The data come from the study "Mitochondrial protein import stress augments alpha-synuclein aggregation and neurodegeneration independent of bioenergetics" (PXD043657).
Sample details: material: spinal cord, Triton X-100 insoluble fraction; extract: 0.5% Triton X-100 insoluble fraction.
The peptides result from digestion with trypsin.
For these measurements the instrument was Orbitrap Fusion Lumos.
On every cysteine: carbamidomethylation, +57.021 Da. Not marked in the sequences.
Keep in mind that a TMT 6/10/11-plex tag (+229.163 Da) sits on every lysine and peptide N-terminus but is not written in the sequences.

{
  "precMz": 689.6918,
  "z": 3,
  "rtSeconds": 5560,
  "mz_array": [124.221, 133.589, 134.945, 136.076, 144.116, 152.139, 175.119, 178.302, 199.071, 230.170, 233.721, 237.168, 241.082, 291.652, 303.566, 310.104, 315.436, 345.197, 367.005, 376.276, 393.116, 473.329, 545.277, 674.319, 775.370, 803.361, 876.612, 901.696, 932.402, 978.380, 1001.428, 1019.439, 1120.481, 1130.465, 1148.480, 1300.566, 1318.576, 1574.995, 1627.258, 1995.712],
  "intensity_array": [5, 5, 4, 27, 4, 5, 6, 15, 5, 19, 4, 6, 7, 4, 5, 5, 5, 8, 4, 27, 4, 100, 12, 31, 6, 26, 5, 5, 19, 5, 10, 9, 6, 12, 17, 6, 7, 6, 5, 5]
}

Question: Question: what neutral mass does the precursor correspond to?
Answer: 2066.054 Da, found by subtracting 1.00728 from the m/z and multiplying the difference by 3.

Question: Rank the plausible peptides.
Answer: DAEEEESELGYIPK, secure

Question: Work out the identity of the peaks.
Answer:
136.076: imm(Y)
230.170: intact tag
237.168: y2++
345.197: b1
376.276: y1
473.329: y2
545.277: b3
674.319: b4
775.370: a5
803.361: b5
932.402: b6
1001.428: b7-H2O
1019.439: b7
1120.481: a8
1130.465: b8-H2O
1148.480: b8
1300.566: b10-H2O
1318.576: b10

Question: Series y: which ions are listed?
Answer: y1 and y2.